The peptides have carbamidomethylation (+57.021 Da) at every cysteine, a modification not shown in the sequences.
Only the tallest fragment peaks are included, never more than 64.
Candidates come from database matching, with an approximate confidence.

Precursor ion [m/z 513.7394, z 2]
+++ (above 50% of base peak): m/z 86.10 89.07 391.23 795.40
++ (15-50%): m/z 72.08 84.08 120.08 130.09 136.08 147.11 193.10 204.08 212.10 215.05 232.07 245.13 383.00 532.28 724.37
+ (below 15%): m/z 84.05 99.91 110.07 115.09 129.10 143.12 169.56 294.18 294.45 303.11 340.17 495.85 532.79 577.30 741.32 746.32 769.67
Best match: ACAFADPFK
Estimated probability: 99%
Modifications: only the fixed ones | Calculated mass: 1025.4641 Da | Mass error: +0.2 ppm | Protein's organism: Flavobacterium johnsoniae | Measured neutral mass: 1025.464 Da | Residues whose order the peaks leave open: A1-C2, A5-D6
Annotation:
84.08,K-NH3 immonium
120.08,F immonium
129.10,y1-H2O
130.09,y1-NH3
147.11,y1
204.08,a2
232.07,b2
245.13,int. PF
294.18,y2
303.11,b3
391.23,y3
577.30,y5
724.37,y6
795.40,y7

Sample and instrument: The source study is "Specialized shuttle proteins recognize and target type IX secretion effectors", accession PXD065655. Sample origin: Flavobacterium johnsoniae. The sample: strain: CJ1827 (streptomycin-resistant derivative of ATCC 17061); material: cell lysate; medium: Casitone Yeast Extract (CYE); extract: anti-GFP co-immunoprecipitation after DSSO cross-linking. Digested with trypsin. Instrument: Q Exactive Plus. Peaks come from MaxQuant's processed lists, in which most multiply charged fragments are given as 1+.